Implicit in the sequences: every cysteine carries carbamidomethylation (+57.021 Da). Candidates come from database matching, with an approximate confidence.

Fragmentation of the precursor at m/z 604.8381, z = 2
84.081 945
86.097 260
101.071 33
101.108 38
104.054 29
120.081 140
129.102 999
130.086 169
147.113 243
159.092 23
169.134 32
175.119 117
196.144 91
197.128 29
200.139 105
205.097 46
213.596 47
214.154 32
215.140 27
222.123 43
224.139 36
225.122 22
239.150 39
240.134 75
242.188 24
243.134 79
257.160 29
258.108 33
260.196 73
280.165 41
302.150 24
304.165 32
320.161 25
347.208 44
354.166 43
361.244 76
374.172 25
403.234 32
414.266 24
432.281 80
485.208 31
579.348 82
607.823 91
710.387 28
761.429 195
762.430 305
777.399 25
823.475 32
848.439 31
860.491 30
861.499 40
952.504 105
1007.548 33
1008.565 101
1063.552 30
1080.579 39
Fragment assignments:
imm. K-17	84.081
imm. L/I	86.097
imm. Q	101.071
a1	101.108
imm. M	104.054
imm. F	120.081
y1-18	129.102
y1-17	130.086
y1	147.113
b2-18	239.150
b2-17	240.134
y2-18	242.188
b2	257.160
y2	260.196
internal FAT-18	302.150
internal FAT	320.161
y3	361.244
internal ELM	374.172
y7-18^2	403.234
y4-18	414.266
y4	432.281
y5	579.348
y6	710.387
b6	777.399
y7	823.475
b7	848.439
y8	952.504
y9-17	1063.552
y9	1080.579
What it could be: {"KQELMFATLK": "high"}
Explained intensity: 68% | Bond coverage: 9 of 9 | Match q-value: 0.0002

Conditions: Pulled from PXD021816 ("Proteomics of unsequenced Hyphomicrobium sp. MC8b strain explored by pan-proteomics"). The sample under study is from Hyphomicrobium sp. MC8b. Sample details: strain: MC8b; material: cells; medium: mineral minimal medium; time: exponential phase; genome: PRJEB40967. Protease: trypsin. Mass spectrometer: Q Exactive HF.